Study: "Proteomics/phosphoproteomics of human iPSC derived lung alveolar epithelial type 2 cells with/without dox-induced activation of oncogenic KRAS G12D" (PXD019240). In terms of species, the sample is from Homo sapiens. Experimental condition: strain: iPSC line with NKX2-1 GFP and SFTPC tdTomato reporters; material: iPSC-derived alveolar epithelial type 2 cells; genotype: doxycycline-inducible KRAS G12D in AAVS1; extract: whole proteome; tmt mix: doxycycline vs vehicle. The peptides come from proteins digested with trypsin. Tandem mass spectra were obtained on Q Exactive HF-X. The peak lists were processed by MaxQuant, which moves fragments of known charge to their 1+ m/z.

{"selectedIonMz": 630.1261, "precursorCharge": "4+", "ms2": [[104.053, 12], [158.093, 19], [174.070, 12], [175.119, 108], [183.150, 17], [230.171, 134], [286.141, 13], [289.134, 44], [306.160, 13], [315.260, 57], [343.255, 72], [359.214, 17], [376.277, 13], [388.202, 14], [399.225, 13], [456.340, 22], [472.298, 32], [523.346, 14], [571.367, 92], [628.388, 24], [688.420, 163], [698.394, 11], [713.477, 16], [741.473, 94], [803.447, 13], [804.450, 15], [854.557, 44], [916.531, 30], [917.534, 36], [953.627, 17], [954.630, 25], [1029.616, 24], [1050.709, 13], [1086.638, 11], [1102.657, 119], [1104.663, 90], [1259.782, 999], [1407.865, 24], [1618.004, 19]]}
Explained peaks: 376.277 [y1] | 523.346 [y2] | 1050.709 [y5] | 1407.865 [y8] | 1618.004 [y10] | 359.214 [b1] | 472.298 [b2] | 698.394 [b4] | 230.171 [intact tag]
ID: [+229.1629]-EIPETTPIEEVK[+229.1629]GLFK[+229.1629]
Probability: 0.90
PTMs: a TMT 6/10/11-plex tag on the N-terminus, a TMT 6/10/11-plex tag on K12 and a TMT 6/10/11-plex tag on K16; Elemental formula: C108[13C]12H196N21[15N]3O33; Monoisotopic mass: 2516.4710 Da; Intensity explained: 11%; From protein: La-related protein 4 (LARP4, Q71RC2)